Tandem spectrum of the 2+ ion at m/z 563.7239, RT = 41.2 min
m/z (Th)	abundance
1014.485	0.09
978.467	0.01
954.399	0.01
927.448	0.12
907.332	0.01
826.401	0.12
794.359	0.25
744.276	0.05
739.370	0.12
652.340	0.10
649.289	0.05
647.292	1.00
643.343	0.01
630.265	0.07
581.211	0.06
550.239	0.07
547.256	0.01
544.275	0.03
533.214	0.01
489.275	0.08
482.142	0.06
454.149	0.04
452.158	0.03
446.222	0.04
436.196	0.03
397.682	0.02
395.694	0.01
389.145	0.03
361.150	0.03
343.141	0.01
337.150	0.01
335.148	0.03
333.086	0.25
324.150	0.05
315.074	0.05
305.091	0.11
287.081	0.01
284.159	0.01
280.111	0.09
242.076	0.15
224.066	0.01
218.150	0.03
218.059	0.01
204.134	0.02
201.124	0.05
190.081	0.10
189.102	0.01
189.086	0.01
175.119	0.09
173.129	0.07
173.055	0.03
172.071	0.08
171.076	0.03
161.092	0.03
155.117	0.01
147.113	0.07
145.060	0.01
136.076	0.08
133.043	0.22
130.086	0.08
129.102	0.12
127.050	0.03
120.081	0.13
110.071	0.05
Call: N[Deamidated]GC[Carbamidomethyl]FPNTC[Carbamidomethyl]R, probability 0.99
Mods: deamidation on N1, carbamidomethylation on C3 and carbamidomethylation on C8
Molecular formula: C44H67N15O16S2
Monoisotopic mass: 1125.4332 Da
Precursor mass error: +0.1 ppm
Intensity explained: 52%
Bond coverage: 7 of 8
Residues the ladder does not order: N1-G2
Annotation: 120.081: immonium F | 133.043: immonium C(cam) | 145.060: a2 | 173.055: b2 | 175.119: y1 | 218.059: GC[Carbamidomethyl] internal | 305.091: a3 | 315.074: b3-H2O | 324.150: y5 2+ | 333.086: b3 | 335.148: y2 | 397.682: y6 2+ | 436.196: y3 | 533.214: y4-NH3 | 550.239: y4 | 630.265: y5-NH3 | 647.292: y5 | 794.359: y6 | 954.399: y7

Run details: Species: Homo sapiens. Experimental condition: material: ejaculated spermatozoa. Digestion: trypsin. Note that fragmentation was by HCD.